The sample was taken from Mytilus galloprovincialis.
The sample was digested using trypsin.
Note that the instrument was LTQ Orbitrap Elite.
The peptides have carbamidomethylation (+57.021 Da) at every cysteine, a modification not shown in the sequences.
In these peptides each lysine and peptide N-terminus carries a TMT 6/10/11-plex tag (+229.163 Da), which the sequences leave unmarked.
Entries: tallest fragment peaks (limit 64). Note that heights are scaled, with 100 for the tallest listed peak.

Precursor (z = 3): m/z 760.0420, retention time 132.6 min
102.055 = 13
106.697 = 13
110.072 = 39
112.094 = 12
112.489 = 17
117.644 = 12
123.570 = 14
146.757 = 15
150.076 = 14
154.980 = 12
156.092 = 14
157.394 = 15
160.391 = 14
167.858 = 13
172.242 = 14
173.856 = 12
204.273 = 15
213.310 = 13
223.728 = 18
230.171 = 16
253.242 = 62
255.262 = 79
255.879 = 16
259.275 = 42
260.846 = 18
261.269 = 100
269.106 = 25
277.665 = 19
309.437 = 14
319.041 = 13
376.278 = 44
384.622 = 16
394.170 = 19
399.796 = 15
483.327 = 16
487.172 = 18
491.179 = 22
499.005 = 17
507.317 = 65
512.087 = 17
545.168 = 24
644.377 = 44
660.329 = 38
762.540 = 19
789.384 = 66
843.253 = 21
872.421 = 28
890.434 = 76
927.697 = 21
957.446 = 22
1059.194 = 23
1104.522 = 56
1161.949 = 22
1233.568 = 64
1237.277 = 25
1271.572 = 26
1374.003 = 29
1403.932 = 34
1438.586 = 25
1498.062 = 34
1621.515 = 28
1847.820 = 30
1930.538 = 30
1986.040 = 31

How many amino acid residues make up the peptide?
Residues: 15.

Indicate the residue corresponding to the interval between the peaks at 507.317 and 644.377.
With a residue mass of 137.059, histidine (H) matches the gap of 137.060.

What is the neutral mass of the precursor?
Mass (neutral) 2277.104 Da, computed as (m/z − 1.00728) × 3.

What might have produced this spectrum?
DVSEETVDELCQHMK
Conf.: firm

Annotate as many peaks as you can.
890.434 = b6; 789.384 = b5; 507.317 = y2; 1233.568 = b9; 1104.522 = b8; 376.278 = y1; 644.377 = y3; 110.072 = H immonium; 872.421 = b6-H2O; 230.171 = cleaved tag; 102.055 = E immonium

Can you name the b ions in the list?
b5, b6, b8 and b9.

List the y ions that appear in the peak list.
y1, y2 and y3.